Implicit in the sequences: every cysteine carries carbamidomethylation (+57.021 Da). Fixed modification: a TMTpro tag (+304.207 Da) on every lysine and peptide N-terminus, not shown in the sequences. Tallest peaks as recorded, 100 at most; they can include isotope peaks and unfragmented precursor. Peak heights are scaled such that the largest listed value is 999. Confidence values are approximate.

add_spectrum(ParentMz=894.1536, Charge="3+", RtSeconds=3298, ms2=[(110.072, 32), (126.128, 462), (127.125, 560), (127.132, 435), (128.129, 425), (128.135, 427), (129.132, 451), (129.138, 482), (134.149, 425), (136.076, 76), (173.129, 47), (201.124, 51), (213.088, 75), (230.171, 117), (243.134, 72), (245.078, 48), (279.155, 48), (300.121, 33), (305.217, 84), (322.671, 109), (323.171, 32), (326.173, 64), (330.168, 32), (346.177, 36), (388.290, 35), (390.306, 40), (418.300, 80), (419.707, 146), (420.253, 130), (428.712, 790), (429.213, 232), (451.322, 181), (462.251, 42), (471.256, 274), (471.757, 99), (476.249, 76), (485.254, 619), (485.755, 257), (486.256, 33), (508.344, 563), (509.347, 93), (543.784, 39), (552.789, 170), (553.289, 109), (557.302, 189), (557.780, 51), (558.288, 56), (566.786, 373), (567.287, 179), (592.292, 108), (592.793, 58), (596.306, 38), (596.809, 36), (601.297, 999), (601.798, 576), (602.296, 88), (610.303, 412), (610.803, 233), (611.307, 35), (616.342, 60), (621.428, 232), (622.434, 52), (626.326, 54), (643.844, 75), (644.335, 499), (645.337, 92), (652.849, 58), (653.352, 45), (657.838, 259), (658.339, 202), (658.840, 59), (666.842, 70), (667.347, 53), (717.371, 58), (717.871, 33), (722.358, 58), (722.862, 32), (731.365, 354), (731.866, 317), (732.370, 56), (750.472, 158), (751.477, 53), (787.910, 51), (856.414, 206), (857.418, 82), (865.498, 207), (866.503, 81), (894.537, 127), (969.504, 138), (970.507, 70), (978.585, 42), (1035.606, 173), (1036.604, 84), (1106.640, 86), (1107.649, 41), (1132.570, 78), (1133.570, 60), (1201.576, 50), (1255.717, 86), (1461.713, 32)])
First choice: DHSPDLYSLELAGLDELGK [very high]
Theoretical neutral mass: 2679.4253 Da
Precursor error: +5.1 ppm
Explained intensity: 88%
Bond coverage: 16 of 18
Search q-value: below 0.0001
Protein match: Renin receptor (Atp6ap2, Q9CYN9)
Measured neutral mass: 2679.439 Da
Order taken from the database: D1-H2, P4-D5
Peak labels: imm(H) = 110.07 | reporter ion = 126.13 | reporter ion = 127.13 | reporter ion = 127.13 | reporter ion = 128.13 | reporter ion = 128.14 | reporter ion = 129.13 | reporter ion = 129.14 | reporter ion = 134.15 | imm(Y) = 136.08 | int. SL-CO = 173.13 | int. SL = 201.12 | int. PD = 213.09 | int. LE = 243.13 | int. DE = 245.08 | b2++ = 279.16 | int. SPD = 300.12 | whole tag = 305.22 | b3++ = 322.67 | b3++ isotope = 323.17 | int. PDL = 326.17 | int. SLE = 330.17 | b5-H2O++ = 419.71 | b5++ = 428.71 | b5++ isotope = 429.21 | y1+ = 451.32 | b6-H2O++ = 476.25 | b6++ = 485.25 | b6++ isotope = 485.76 | b6++ 2nd isotope = 486.26 | y2+ = 508.34 | y2+ isotope = 509.35 | b2+ = 557.30 | b7-H2O++ = 557.78 | b7++ = 566.79 | b7++ isotope = 567.29 | b8-H2O++ = 601.30 | b8-H2O++ isotope = 601.80 | b8-H2O++ 2nd isotope = 602.30 | b8++ = 610.30 | b8++ isotope = 610.80 | b8++ 2nd isotope = 611.31 | a3+ = 616.34 | y3+ = 621.43 | y3+ isotope = 622.43 | b3-H2O+ = 626.33 | b3+ = 644.34 | b3+ isotope = 645.34 | b9-H2O++ = 657.84 | b9-H2O++ isotope = 658.34 | b9-H2O++ 2nd isotope = 658.84 | b9++ = 666.84 | b9++ isotope = 667.35 | b10-H2O++ = 722.36 | b10-H2O++ isotope = 722.86 | b10++ = 731.37 | b10++ isotope = 731.87 | b10++ 2nd isotope = 732.37 | y4+ = 750.47 | y4+ isotope = 751.48 | b11++ = 787.91 | b5+ = 856.41 | b5+ isotope = 857.42 | y5+ = 865.50 | y5+ isotope = 866.50 | b6+ = 969.50 | b6+ isotope = 970.51 | y6+ = 978.59 | y7+ = 1035.61 | y7+ isotope = 1036.60 | y8+ = 1106.64 | y8+ isotope = 1107.65 | b7+ = 1132.57 | b7+ isotope = 1133.57 | b8-H2O+ = 1201.58 | b10+ = 1461.71

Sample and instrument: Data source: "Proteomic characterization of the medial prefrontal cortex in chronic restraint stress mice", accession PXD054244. The sample originates from Mus musculus. Sample details: material: medial prefrontal cortex. Protein cleavage by trypsin. Mass spectrometer used: Orbitrap Fusion Lumos.